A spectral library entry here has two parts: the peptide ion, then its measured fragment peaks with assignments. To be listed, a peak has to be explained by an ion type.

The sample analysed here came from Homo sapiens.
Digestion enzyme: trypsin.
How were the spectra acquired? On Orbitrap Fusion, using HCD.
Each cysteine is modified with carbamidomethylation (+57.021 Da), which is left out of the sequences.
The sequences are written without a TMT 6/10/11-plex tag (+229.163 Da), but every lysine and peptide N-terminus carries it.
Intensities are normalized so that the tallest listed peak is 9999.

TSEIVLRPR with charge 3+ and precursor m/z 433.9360
157.1070,449 = y1-H2O
175.1184,2887 = y1
185.1643,787 = internal IV-CO
213.1597,763 = internal IV
217.0817,681 = internal SE
230.1701,3049 = tag ion
254.1623,534 = y2-H2O
255.1436,2274 = y2-NH3
270.1925,386 = internal LR
271.1820,524 = y4²⁺
272.1717,3783 = y2
320.7141,747 = y5²⁺
331.2165,1027 = b1
377.2570,2329 = y6²⁺
390.2560,534 = a2
400.2400,631 = b2-H2O
411.2466,1205 = y3-NH3
418.2475,2629 = b2
428.2718,790 = y3
485.2987,1048 = y8²⁺
519.2966,2516 = a3
524.3290,6130 = y4-NH3
529.2764,611 = b3-H2O
541.3537,1574 = y4
547.2908,9999 = b3
623.3982,4127 = y5-NH3
632.3779,946 = a4
640.4276,917 = y5
660.3767,3969 = b4
753.5016,647 = y6
759.4402,1142 = b5
865.5302,543 = y7-NH3
952.5550,548 = y8-NH3
Probability: 0.99

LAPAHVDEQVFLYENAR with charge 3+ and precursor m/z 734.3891
120.0805,1641 = imm(F)
136.0754,3310 = imm(Y)
175.1188,2591 = y1
230.1699,9999 = tag ion
315.2597,1224 = a1
343.2536,2409 = b1
360.2262,2189 = b5²⁺
414.2907,1450 = b2
467.2711,2398 = b7²⁺
531.7916,1275 = b8²⁺
554.3859,1055 = a4
582.3805,5932 = b4
595.8202,1045 = b9²⁺
652.3066,652 = y5
765.3966,754 = y6
912.4590,1857 = y7
1011.5128,2280 = y8
1139.5962,819 = y9
1383.6594,857 = y11
Probability: 0.99

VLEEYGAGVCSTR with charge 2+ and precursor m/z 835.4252
133.0428,967 = imm(C(cam))
136.0754,843 = imm(Y)
158.0922,715 = y1-NH3
175.1187,3269 = y1
215.1392,344 = internal LE-CO
230.1699,9999 = tag ion
243.1334,314 = internal LE
248.0697,461 = internal CS
259.1390,903 = y2-NH3
276.1669,573 = y2
301.2436,4768 = a1
329.2381,4802 = b1
346.1718,526 = y3-NH3
363.1988,622 = y3
372.1747,320 = internal LEE
414.3263,515 = a2
442.3215,1920 = b2
506.1984,1150 = y4-NH3
523.2310,543 = y4
543.3686,604 = a3
571.3629,2263 = b3
672.4147,710 = a4
679.3170,686 = y6
700.4070,2451 = b4
750.3638,354 = y7
790.3523,266 = y8-NH3
807.3823,1559 = y8
826.4178,663 = precursor-H2O²⁺
863.4755,1003 = b5
920.4982,1461 = b6
953.4274,291 = y9-NH3
963.5356,322 = a7
970.4410,2827 = y9
991.5312,998 = b7
1048.5474,2585 = b8
1081.4656,355 = y10-H2O
1099.4838,2268 = y10
1147.6125,961 = b9
1210.5198,411 = y11-H2O
1228.5247,2314 = y11
1324.5936,237 = y12-NH3
1341.6060,4990 = y12
Probability: 0.99

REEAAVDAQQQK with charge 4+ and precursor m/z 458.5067
230.1693,1904 = tag ion
244.1587,398 = y2-NH3²⁺
322.6789,585 = b3²⁺
358.1986,357 = b4²⁺
376.2747,3430 = y1
393.7174,1877 = b5²⁺
443.2541,995 = b6²⁺
487.3055,1265 = y2-NH3
500.7658,9999 = b7²⁺
504.3318,1799 = y2
536.2817,1167 = b8²⁺
600.3120,522 = b9²⁺
615.3634,731 = y3-NH3
616.3582,180 = a3
632.3893,435 = y3
698.3684,334 = b4-NH3
769.4031,364 = b5-NH3
786.4305,677 = b5
1000.5128,903 = b7
Probability: 0.99